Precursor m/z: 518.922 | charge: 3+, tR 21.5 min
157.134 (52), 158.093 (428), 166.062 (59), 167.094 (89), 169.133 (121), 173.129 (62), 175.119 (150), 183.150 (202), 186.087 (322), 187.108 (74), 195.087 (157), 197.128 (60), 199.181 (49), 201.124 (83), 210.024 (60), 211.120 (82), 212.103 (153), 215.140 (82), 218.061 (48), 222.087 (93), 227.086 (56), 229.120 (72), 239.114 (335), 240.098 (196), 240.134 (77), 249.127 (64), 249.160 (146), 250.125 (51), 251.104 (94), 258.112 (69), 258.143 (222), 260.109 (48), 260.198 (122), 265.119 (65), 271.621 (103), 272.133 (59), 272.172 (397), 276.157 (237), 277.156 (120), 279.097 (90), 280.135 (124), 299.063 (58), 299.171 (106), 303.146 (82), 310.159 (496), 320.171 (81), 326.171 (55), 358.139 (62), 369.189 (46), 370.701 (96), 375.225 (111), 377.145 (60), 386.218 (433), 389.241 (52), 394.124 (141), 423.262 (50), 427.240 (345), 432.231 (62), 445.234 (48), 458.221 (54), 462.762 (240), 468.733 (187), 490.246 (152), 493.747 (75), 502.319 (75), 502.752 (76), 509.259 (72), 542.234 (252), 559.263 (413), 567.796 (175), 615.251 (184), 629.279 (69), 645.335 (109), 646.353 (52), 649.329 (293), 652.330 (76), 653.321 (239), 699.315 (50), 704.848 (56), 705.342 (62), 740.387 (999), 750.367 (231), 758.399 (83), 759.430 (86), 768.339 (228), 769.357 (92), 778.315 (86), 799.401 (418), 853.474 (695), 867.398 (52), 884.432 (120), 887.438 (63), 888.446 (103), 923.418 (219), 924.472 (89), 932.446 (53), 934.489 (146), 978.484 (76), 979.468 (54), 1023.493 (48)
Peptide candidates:
1. EQYRPIDYDVEK	99%
Modifications: none; Theoretical neutral mass: 1553.7362 Da; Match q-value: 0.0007; Neutral mass: 1553.744 Da; Residues whose order the peaks leave open: E1-Q2, P5-I6, Y8-D9, E11-K12
Marked peaks: y2+ (276.157) | y3+ (375.225) | y5+ (653.321) | y6+ (768.339) | y8+ (978.484) | y9++ (567.796) | y10++ (649.329) | b2+ (258.112) | y2-H2O+ (258.143) | y11-NH3++ (704.848) | b2-H2O+ (240.098) | b4-H2O+ (559.263) | b4-H2O++ (280.135) | b7-H2O+ (884.432)
Likely interfering peptide: THFNDYLK [z=2] - b2+ (239.114) | y2+ (260.198) | y3+ (423.262) | b5+ (615.251) | y5+ (652.330) | b6+ (778.315) | y6+ (799.401)

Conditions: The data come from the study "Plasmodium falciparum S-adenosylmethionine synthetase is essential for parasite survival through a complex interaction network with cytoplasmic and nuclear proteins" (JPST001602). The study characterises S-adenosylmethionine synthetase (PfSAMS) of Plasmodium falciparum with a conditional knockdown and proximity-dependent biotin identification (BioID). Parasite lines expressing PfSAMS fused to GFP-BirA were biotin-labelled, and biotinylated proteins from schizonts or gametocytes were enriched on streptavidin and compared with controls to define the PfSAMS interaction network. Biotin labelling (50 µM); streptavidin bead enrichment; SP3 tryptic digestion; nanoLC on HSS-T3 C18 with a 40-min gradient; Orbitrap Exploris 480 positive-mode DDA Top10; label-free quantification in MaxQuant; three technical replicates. The sample: organism: Plasmodium falciparum; strain: NF54; extract: streptavidin pull-down of biotinylated proteins; method: nanoLC-MS/MS Orbitrap Exploris 480 DDA positive mode. Proteolysis: trypsin. Method used for fragmentation: HCD.